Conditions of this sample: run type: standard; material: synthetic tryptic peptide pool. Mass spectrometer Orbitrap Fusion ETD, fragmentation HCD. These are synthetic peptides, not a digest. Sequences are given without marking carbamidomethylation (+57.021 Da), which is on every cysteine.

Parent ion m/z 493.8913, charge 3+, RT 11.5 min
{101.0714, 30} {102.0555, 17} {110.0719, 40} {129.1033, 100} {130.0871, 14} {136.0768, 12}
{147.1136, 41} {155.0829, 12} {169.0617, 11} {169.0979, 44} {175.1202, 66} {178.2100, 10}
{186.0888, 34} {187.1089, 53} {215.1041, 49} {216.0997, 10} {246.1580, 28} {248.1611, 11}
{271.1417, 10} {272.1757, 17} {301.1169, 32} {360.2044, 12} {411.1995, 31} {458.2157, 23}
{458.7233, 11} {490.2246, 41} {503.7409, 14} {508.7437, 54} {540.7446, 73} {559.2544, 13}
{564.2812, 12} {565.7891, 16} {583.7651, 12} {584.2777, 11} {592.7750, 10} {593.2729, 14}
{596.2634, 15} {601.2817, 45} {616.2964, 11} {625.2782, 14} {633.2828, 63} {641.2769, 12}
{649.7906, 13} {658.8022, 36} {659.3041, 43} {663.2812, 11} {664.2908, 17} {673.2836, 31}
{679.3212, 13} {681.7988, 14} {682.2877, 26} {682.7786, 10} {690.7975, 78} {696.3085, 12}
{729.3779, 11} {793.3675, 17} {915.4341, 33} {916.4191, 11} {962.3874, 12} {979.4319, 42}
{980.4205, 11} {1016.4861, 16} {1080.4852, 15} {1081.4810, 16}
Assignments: y1 = 175.12; y5 = 679.32; y6 = 793.37; y8 = 979.43; y8^2+ = 490.22; y9 = 1080.49; y9^2+ = 540.74; y11^2+ = 633.28; y12^2+ = 690.80; b2 = 215.10; y6-CH4SO = 729.38; y8-CH4SO = 915.43; y8-CH4SO^2+ = 458.22; y9-CH4SO = 1016.49; y9-CH4SO^2+ = 508.74; y10-NH3^2+ = 596.26; y11-CH4SO^2+ = 601.28; y12-CH4SO^2+ = 658.80; y12-H2O^2+ = 681.80; y12-NH3^2+ = 682.29; a2 = 187.11; int(DGQ) = 301.12; immonium Q = 101.07; immonium E = 102.06; y8-CH4SO^2+ isotope = 458.72; y12-CH4SO^2+ isotope = 659.30; y12-NH3^2+ isotope = 682.78; y8 isotope = 980.42; y9 isotope = 1081.48
Leading candidate: VDGQTGENDM[+15.9949]NKR - 99%
PTMs: oxidation on M10
Elemental formula: C56H94N20O25S
Mass error: +6.8 ppm
Order not shown by the fragments: G3-Q4, G6-E7, D9-K12